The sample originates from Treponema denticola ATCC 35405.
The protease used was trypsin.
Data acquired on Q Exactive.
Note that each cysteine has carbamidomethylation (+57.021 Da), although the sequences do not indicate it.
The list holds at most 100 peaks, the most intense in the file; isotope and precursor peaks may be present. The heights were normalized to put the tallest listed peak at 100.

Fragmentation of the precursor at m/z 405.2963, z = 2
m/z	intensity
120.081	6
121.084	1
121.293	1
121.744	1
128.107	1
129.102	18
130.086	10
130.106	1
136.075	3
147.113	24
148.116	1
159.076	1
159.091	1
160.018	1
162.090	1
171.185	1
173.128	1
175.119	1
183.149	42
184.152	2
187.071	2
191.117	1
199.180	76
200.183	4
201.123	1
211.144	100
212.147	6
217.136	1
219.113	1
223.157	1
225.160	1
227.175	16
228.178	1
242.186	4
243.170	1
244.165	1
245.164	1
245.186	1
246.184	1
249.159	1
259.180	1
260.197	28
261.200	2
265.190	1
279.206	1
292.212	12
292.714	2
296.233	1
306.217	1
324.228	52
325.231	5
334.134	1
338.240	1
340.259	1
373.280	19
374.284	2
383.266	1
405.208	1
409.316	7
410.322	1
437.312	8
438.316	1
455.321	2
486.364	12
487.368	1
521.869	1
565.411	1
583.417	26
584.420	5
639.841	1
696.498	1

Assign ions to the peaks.
  147.113 y1
  260.197 y2
  373.280 y3
  486.364 y4
  583.417 y5
  292.212 y5^2+
  696.498 y6
  227.175 b2
  324.228 b3
  437.312 b4
  129.102 y1-H2O
  130.086 y1-NH3
  242.186 y2-H2O
  243.170 y2-NH3
  306.217 b3-H2O
  199.180 a2
  296.233 a3
  409.316 a4
  183.149 internal LP-CO
  211.144 internal LP
  340.259 internal LIL
  130.106 y1-H2O isotope
  148.116 y1 isotope
  184.152 internal LP-CO isotope
  200.183 a2 isotope
  212.147 internal LP isotope
  228.178 b2 isotope
  261.200 y2 isotope
  292.714 y5^2+ isotope
  325.231 b3 isotope
  374.284 y3 isotope
  410.322 a4 isotope
  438.316 b4 isotope
  487.368 y4 isotope
  584.420 y5 isotope

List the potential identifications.
1. LLPLILK - near certain

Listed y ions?
y1, y2, y3, y4, y5 and y6.